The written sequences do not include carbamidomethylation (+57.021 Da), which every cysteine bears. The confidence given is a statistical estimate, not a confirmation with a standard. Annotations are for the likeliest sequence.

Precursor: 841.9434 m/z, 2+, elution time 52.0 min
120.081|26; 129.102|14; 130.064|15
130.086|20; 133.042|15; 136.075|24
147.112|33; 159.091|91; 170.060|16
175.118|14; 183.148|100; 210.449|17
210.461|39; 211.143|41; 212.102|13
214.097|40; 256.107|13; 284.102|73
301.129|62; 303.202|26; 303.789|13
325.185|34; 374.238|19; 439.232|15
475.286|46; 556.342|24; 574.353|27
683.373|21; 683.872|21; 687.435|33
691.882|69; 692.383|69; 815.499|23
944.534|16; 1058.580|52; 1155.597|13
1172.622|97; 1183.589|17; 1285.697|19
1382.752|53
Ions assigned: y1-H2O at 129.102 | y1-NH3 at 130.086 | y1 at 147.112 | imm(W) at 159.091 | int PI-CO at 183.148 | int PI at 211.143 | int NP at 212.102 | b2-NH3 at 284.102 | b2 at 301.129 | y3 at 303.202 | int NPI at 325.185 | y4 at 374.238 | int NPIN at 439.232 | y5 at 475.286 | y6-H2O at 556.342 | y6 at 574.353 | y13-NH3++ at 683.373 | y13-NH3++ isotope at 683.872 | y7 at 687.435 | y13++ at 691.882 | y13++ isotope at 692.383 | y8 at 815.499 | y9 at 944.534 | y10 at 1058.580 | y11-NH3 at 1155.597 | y11 at 1172.622 | y12 at 1285.697 | y13 at 1382.752
Best match: WNPINNEQLVTAGVK
ID confidence: 99%
Chemical formula: C75H119N21O23
Calculated mass: 1681.8788 Da
Explained intensity: 82%
Bond coverage: 12 of 14
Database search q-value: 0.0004
Measured neutral mass: 1681.872 Da

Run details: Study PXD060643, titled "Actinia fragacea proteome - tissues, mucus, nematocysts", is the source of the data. The sample material stems from Actinia fragacea. The sample: extract: SDT buffer protein extract, trypsin digest. Digestion was done with trypsin. Precursors were fragmented using HCD; instrument: Q Exactive HF.